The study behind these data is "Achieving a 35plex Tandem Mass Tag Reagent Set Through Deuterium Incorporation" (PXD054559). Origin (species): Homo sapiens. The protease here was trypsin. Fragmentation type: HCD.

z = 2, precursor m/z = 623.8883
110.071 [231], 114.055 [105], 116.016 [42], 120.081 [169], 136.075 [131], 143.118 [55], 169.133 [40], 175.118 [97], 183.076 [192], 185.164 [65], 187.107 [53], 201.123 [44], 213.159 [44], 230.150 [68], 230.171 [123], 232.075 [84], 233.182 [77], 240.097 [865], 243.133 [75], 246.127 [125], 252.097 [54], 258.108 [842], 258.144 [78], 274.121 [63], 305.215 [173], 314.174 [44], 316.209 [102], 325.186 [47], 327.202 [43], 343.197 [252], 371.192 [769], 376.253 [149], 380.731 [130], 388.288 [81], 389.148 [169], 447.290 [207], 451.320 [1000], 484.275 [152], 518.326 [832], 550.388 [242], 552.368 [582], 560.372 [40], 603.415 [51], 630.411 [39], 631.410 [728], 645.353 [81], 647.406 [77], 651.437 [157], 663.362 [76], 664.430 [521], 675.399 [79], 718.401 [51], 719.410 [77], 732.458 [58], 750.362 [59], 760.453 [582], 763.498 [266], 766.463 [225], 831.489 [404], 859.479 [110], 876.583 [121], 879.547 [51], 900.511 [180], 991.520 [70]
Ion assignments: 114.055 = b1, 183.076 = b2-H2O, 185.164 = internal-LV-CO, 213.159 = internal-LV, 240.097 = b3-H2O, 258.108 = b3, 258.144 = internal-SGI, 305.215 = whole tag, 327.202 = internal-LVN, 343.197 = a4, 371.192 = b4, 451.320 = y1, 484.275 = b5, 550.388 = y2, 647.406 = y3-NH3, 664.430 = y3, 763.498 = y4, 876.583 = y5
Candidates, best first:
1. (ac)-ASGILVNVK(tmtpro) (confident)
Elemental formula: C50[13C]7H100N12[15N]2O16
Monoisotopic mass: 1245.7617 Da
Error: +0.3 ppm
Intensity explained: 45%
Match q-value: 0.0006
Protein: Tripartite motif-containing protein 5 (TRIM5, Q9C035)
Residues: 2-10
Stretches of unproven order: S2-G3
Looks chimeric with: (tmtpro)-AAALEAC(cam)LDVTK(tmtpro) (3+, m/z 624.02): 447.290 = b2, 518.326 = b3, 552.368 = y2, 631.410 = b4, 651.437 = y3, 760.453 = b5, 766.463 = y4, 831.489 = b6, 879.547 = y5, 991.520 = b7